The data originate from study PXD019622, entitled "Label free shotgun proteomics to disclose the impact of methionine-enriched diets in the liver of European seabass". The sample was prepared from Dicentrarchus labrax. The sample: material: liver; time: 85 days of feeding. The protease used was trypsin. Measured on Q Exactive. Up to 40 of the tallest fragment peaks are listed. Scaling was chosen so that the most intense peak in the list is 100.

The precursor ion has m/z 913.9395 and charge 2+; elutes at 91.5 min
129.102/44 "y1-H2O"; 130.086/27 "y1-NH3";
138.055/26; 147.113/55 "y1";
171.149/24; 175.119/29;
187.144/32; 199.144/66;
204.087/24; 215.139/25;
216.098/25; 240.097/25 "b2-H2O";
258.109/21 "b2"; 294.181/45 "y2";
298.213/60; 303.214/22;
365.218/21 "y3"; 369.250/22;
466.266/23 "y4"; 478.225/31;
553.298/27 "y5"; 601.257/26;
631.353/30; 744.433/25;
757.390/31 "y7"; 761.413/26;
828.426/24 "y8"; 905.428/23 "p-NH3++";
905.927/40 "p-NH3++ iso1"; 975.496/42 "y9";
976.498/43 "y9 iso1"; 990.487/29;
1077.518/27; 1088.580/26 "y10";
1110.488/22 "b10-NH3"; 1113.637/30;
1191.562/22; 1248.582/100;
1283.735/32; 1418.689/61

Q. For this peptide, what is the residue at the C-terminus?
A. Lysine, symbol K.

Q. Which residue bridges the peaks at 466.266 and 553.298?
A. Here the gap is 87.032, a match for serine (S) with its residue mass of 87.032.

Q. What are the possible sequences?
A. QEEQSHLFAGFSTAFK
Match probability: 0.99

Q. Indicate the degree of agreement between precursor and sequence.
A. A theoretical m/z of 913.9390 puts the error at +0.5 ppm.

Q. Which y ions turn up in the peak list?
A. y1, y2, y3, y4, y5, y7, y8, y9 and y10.